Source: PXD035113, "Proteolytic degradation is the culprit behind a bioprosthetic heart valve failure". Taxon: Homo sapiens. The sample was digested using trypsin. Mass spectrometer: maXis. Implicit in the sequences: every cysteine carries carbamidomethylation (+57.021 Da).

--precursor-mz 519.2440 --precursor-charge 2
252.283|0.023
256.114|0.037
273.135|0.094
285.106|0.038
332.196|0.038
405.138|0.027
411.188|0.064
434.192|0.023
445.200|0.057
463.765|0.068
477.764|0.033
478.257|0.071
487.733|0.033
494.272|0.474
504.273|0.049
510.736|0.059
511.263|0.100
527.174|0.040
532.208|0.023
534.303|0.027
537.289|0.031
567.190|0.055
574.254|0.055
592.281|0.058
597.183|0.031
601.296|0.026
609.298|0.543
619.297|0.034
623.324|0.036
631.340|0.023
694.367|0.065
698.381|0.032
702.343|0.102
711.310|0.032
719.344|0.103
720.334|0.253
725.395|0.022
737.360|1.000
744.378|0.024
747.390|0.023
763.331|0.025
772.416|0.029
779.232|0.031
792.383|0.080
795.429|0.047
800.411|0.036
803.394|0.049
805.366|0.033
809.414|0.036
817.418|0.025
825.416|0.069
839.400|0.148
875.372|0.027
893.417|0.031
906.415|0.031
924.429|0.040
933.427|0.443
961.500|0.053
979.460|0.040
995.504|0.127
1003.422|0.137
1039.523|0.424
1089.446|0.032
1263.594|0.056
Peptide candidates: {"NWQDYGVR": "probable"}
Theoretical neutral mass: 1036.4726 Da
Error: +0.8 ppm
Protein match: Marginal zone B- and B1-cell-specific protein (MZB1, Q8WU39)
Organism: Homo sapiens
Precursor neutral mass: 1036.473 Da
Peak annotations:
737.360: y6
609.298: y5
494.272: y4
720.334: y6-NH3
719.344: y6-H2O
273.135: a2
510.736: precursor-NH3^2
592.281: y5-NH3
906.415: y7-NH3